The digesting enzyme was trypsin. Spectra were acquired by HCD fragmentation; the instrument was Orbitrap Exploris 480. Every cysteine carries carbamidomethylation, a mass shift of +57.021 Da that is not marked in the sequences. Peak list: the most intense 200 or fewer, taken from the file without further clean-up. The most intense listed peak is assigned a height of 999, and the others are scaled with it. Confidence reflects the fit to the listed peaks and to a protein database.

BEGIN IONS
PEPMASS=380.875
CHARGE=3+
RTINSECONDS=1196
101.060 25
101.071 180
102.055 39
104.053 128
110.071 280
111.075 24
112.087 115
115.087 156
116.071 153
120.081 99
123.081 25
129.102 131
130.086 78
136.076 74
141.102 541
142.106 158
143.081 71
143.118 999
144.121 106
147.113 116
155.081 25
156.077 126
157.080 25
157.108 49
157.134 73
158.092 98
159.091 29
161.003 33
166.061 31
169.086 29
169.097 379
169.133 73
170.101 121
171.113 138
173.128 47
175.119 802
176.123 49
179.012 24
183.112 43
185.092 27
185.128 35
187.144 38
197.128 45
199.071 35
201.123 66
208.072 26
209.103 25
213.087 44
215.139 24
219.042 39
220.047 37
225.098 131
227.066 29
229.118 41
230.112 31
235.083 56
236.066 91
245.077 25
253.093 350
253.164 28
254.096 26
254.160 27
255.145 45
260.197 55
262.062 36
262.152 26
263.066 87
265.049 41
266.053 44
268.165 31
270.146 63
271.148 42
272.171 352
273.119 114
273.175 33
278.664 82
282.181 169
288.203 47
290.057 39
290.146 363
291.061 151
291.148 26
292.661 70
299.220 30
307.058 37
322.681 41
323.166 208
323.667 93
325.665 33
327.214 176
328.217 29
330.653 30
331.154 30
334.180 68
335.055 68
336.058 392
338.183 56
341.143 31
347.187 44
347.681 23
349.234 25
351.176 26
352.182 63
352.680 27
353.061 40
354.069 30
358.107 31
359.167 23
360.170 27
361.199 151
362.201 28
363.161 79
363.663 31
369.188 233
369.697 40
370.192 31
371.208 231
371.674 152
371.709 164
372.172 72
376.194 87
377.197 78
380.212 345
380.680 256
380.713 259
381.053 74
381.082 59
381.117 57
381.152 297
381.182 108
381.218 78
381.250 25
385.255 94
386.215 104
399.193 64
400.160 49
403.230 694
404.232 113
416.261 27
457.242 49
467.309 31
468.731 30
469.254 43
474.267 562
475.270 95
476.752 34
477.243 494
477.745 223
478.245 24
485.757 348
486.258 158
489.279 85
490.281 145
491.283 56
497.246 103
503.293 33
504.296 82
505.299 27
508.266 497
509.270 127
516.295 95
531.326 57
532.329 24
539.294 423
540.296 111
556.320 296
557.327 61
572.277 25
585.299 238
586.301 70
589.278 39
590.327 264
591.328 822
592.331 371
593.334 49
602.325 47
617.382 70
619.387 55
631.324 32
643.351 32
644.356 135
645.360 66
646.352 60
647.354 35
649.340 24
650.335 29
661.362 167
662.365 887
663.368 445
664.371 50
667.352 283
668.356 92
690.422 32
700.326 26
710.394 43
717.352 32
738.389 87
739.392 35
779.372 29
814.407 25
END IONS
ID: GIRPDQALDR (prob. 0.99)
Mods: none
Theoretical neutral mass: 1139.6047 Da
Intensity explained: 35%
Order taken from the database: G1-I2
Peak assignments: 143.118 = a2, 175.119 = y1, 403.230 = y3, 474.267 = y4, 477.243 = y8-NH3(2+), 539.294 = b5, 290.146 = y2, 485.757 = y8(2+), 667.352 = b6, 585.299 = y5-NH3, 369.188 = internal RPD, 477.745 = y8-NH3(2+) isotope, 101.071 = immonium Q, 327.214 = b3, 486.258 = y8(2+) isotope, 171.113 = b2, 112.087 = immonium R-NH3, 273.119 = y2-NH3, 404.232 = y3 isotope, 540.296 = b5 isotope, 144.121 = a2 isotope, 497.246 = internal RPDQ, 158.092 = y1-NH3, 475.270 = y4 isotope, 668.356 = b6 isotope, 738.389 = b7, 292.661 = y5-H2O(2+), 586.301 = y5-NH3 isotope, 334.180 = b6(2+), 399.193 = y7-NH3(2+), 157.108 = y1-H2O, 176.123 = y1 isotope, 457.242 = y4-NH3, 602.325 = y5, 710.394 = a7, 369.697 = b7(2+), 739.392 = b7 isotope, 476.752 = y8-H2O(2+), 325.665 = b6-NH3(2+), 717.352 = y6, 341.143 = internal PDQ, 370.192 = internal RPD isotope, 299.220 = a3, 328.217 = b3 isotope, 700.326 = y6-NH3, 291.148 = y2 isotope, 814.407 = y7, 478.245 = y8-NH3(2+) 2nd isotope, 649.340 = b6-H2O